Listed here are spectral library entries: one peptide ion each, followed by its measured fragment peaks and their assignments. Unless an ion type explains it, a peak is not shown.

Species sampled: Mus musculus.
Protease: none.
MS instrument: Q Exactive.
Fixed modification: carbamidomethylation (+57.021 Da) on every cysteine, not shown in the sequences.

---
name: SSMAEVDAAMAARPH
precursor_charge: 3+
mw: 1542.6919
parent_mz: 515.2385
mz_array: [102.055, 104.053, 110.071, 143.082, 147.076, 175.072, 175.090, 201.087, 203.085, 235.118, 253.129, 286.140, 288.101, 332.128, 409.225, 415.182, 480.270, 551.303, 682.344, 753.381, 824.422, 939.439]
intensity_array: [24, 100, 19, 7, 35, 28, 17, 33, 17, 6, 15, 7, 20, 7, 7, 13, 29, 73, 90, 51, 30, 49]
label: ["E immonium", "M immonium", "H immonium", "int AA", "a2", "b2", "int MA-CO", "int AE", "int MA", "y2-H2O", "y2", "int VDA", "b3-H2O", "int MAE", "y3", "int AEVD", "y4", "y5", "y6", "y7", "y8", "y9"]
ID confidence: 0.99

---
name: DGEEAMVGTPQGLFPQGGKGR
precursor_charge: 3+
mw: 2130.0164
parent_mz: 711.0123
mz_array: [102.054, 120.081, 173.055, 175.119, 187.071, 226.118, 302.098, 373.185, 396.224, 671.856, 691.358, 699.391, 700.385, 815.430, 846.456, 915.452, 959.524, 1016.545, 1241.659, 1498.801, 1700.883]
intensity_array: [11, 9, 11, 4, 5, 7, 9, 3, 4, 4, 4, 38, 13, 15, 18, 3, 4, 14, 100, 20, 9]
label: ["E immonium", "F immonium", "b2", "y1", "int GE", "int PQ", "b3", "int FPQ", "int PQGL", "y13^2+", "y14-H2O^2+", "y7", "y14^2+", "y16^2+", "y8", "y18^2+", "y9", "y10", "y12", "y15", "y17"]
ID confidence: 0.99